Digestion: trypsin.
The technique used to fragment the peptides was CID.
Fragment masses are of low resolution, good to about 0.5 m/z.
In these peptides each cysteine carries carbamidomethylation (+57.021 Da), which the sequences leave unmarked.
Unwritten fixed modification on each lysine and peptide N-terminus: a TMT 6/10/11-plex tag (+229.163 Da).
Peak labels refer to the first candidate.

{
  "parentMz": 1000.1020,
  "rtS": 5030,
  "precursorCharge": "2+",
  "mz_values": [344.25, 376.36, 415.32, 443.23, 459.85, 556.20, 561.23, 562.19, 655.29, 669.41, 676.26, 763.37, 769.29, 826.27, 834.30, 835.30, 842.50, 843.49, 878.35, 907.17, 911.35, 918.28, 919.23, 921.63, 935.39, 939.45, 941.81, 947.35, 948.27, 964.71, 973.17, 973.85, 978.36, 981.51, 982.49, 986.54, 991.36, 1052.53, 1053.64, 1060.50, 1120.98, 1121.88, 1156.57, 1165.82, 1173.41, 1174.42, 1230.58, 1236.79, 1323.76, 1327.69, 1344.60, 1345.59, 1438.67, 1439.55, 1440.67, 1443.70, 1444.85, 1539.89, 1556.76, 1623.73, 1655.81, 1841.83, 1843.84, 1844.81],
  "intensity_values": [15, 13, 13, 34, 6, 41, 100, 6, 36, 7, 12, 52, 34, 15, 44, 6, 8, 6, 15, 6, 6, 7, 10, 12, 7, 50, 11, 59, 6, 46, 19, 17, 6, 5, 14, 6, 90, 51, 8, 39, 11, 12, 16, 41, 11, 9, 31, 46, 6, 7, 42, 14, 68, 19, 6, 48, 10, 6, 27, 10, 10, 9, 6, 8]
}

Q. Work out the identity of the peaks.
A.
561.23: y3 +GQK
676.26: y4 +D
763.37: y5 +S
834.30: y6 +A
947.35: y7 +L
1060.50: y8 +I
1173.41: y9 +L
1230.58: y10 +G
1344.60: y11 +N
1443.70: y12 +V
1556.76: y13 +I
1655.81: y14 +V
344.25: b1 +N
443.23: b2 +V
556.20: b3 +I
655.29: b4 +V
769.29: b5 +N
826.27: b6 +G
939.45: b7 +L
1052.53: b8 +I
1236.79: b10 +LA
1323.76: b11 +S
1438.67: b12 +D
1623.73: b14 +GQ
1156.57: y9-NH3
1327.69: y11-NH3
1539.89: y13-NH3
991.36: precursor-H2O 2+
562.19: y3 isotope
835.30: y6 isotope
948.27: y7 isotope
1053.64: b8 isotope
1174.42: y9 isotope
1345.59: y11 isotope
1439.55: b12 isotope
1444.85: y12 isotope

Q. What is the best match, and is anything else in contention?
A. NVIVNGLILASDGQK (99%)

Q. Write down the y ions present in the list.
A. y3, y4, y5, y6, y7, y8, y9, y10, y11, y12, y13 and y14.

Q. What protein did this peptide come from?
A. Isoleucine--tRNA ligase, cytoplasmic (Iars1, Q8BU30), residues 586 to 600.

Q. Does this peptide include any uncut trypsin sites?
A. There are none.